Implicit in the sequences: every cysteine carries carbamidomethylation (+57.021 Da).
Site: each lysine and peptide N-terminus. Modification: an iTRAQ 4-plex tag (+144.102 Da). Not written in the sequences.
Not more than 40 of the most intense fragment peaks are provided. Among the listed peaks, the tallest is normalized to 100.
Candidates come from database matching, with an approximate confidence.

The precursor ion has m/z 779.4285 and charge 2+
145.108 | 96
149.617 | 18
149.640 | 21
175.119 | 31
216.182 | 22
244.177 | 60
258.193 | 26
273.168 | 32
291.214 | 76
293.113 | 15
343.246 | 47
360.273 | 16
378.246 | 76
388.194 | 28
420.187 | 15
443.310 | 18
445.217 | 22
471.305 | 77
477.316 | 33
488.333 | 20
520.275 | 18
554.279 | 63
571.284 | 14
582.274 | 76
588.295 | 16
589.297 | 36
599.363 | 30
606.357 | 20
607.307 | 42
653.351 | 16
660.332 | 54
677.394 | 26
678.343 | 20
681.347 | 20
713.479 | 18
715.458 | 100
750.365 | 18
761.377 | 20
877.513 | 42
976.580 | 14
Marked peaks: y1 (291.214), y2 (378.246), y3 (477.316), y4 (606.357), y5 (677.394), y7 (877.513), y8 (976.580), b1 (273.168), b2 (388.194), b3 (445.217), b4 (582.274), b5 (681.347), b6-H2O (750.365), a4 (554.279), a5 (653.351), intact tag (145.108)
Best hit: QDGHVSLAEVSK
ID confidence: 0.99
PTMs: only the fixed ones
Molecular formula: C61[13C]6H112N18[15N]2O22
Monoisotopic mass: 1556.8402 Da
Error: +1.4 ppm
Explained intensity: 47%
From protein: Calmin (Clmn, Q8C5W0)
Order not fixed by the main ion series: S6-L7

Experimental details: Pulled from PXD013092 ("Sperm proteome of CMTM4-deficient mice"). The material is from Mus musculus. Sample details: material: sperm; itraq mix: Cmtm4 knockout and wild type. Proteins were proteolysed with trypsin. Analysis was carried out on Q Exactive.